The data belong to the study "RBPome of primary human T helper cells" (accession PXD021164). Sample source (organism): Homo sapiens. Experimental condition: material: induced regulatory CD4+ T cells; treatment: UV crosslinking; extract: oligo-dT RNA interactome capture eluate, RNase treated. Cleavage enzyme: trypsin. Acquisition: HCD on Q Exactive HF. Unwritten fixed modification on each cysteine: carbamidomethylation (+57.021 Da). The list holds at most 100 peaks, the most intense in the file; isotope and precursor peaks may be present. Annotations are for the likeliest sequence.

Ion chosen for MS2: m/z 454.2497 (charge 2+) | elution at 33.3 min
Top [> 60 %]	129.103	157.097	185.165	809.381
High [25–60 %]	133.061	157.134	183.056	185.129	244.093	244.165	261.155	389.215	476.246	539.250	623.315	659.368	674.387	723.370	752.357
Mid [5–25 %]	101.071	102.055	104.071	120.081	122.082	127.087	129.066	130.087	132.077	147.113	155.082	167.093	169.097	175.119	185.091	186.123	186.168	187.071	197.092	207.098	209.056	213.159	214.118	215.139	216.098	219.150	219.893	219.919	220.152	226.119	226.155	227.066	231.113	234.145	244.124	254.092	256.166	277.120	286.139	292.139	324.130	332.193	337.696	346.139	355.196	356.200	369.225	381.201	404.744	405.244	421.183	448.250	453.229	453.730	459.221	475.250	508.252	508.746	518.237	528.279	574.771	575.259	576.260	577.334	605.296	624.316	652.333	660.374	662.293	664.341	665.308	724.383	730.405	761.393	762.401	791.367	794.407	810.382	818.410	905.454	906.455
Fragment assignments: 147.113 y1 +K, 234.145 y2 +S, 539.250 y5 +SM[+15.9949]A, 652.333 y6 +I, 723.370 y7 +A, 794.407 y8 +A, 185.129 b2 +IA, 256.166 b3 +A, 761.393 b8, 129.103 y1-H2O, 130.087 y1-NH3, 475.250 y5-CH4SO, 659.368 y7-CH4SO, 730.405 y8-CH4SO, 157.134 a2, 660.374 y7-CH4SO isotope, 762.401 b8 isotope
Leading candidate: IAAISM[+15.9949]ASK (confidence 99%)
PTMs: oxidation on M6
Precursor error: +0.4 ppm
Intensity explained: 22%
Backbone bonds with an ion: 6 of 8
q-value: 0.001
Protein match: Transcriptional repressor NF-X1 (NFX1, Q12986)
Position in protein: 911-919
Observed mass: 906.485 Da
Order not shown by the fragments: S5-A7